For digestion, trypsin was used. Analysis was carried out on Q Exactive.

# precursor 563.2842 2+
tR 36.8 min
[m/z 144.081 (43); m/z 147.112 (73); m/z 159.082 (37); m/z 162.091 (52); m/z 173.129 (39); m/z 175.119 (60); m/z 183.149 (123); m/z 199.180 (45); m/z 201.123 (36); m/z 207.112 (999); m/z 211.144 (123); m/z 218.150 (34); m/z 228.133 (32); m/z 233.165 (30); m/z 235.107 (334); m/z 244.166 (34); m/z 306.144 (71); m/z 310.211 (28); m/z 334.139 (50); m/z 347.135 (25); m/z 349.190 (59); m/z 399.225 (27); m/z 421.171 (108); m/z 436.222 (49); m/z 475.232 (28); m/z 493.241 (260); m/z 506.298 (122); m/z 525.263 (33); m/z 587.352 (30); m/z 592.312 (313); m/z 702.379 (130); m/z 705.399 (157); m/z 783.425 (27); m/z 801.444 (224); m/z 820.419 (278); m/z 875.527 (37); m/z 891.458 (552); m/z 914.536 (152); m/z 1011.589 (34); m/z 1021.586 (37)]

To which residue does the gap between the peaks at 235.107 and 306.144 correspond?
The observed gap, 71.037, agrees with the residue mass of alanine (A), 71.037.

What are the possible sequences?
SFADIVGSMAK (prob. 99%)

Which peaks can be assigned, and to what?
y1 = 147.112 | y2-17 = 201.123 | a2 = 207.112 | y2 = 218.150 | b2 = 235.107 | b3 = 306.144 | FAD internal = 334.139 | GSMA internal = 347.135 | y3 = 349.190 | ADIV internal = 399.225 | b4 = 421.171 | y4 = 436.222 | y5-18 = 475.232 | y5 = 493.241 | y6 = 592.312 | y7 = 705.399 | y8 = 820.419 | y9 = 891.458

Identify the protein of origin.
(thale cress) hypothetical protein (AT9943_LOCUS5034, A0A7G2E565), residues 193 to 203; it is shared, with other genes numbering 3.

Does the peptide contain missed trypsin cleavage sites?
It has none.

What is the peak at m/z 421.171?
m/z 421.171 = b4; the first 4 residues (SFAD), charge 1+.

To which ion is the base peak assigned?
Peak at m/z 207.112, assigned a2: the first 2 residues (SF), charge 1+, minus CO.